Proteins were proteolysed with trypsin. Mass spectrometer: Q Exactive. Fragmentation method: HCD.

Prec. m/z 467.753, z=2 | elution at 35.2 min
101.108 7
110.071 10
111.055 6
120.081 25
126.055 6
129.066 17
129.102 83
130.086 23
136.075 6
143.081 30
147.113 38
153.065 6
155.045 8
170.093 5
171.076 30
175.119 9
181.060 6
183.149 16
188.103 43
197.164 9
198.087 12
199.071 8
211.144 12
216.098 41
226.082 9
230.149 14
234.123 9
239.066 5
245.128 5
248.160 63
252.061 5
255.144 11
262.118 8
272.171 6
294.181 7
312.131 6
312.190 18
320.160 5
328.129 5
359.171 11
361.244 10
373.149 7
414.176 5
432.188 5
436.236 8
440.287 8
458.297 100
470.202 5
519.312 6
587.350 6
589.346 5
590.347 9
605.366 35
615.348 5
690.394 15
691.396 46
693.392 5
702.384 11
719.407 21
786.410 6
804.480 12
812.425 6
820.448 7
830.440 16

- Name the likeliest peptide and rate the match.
  NTNFPITK
Posterior probability: 0.99
Other possibilities: none in contention

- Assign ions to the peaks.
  [(458.30, "y4"), (129.10, "y1-H2O"), (248.16, "y2"), (188.10, "a2"), (216.10, "b2"), (147.11, "y1"), (605.37, "y5"), (120.08, "immonium F"), (130.09, "y1-NH3"), (719.41, "y6"), (312.19, "int PIT"), (183.15, "int PI-CO"), (230.15, "y2-H2O"), (198.09, "b2-H2O"), (211.14, "int PI"), (702.38, "y6-NH3"), (359.17, "int NFP"), (361.24, "y3"), (234.12, "int NF-CO"), (440.29, "y4-H2O"), (199.07, "b2-NH3"), (262.12, "int NF"), (820.45, "y7"), (101.11, "immonium K"), (294.18, "y5-H2O 2+"), (312.13, "b3-H2O"), (587.35, "y5-H2O"), (245.13, "int FP")]

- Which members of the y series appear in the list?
  y1, y2, y3, y4, y5, y6 and y7.

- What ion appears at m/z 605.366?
  The signal at m/z 605.366 is annotated y5: the last 5 residues (FPITK), charge 1+.

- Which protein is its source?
  Retrovirus-related Gag polyprotein from transposon 297 (gag, P20828), residues 318 to 325; number of other genes with the same peptide: 1.

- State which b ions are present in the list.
  b2.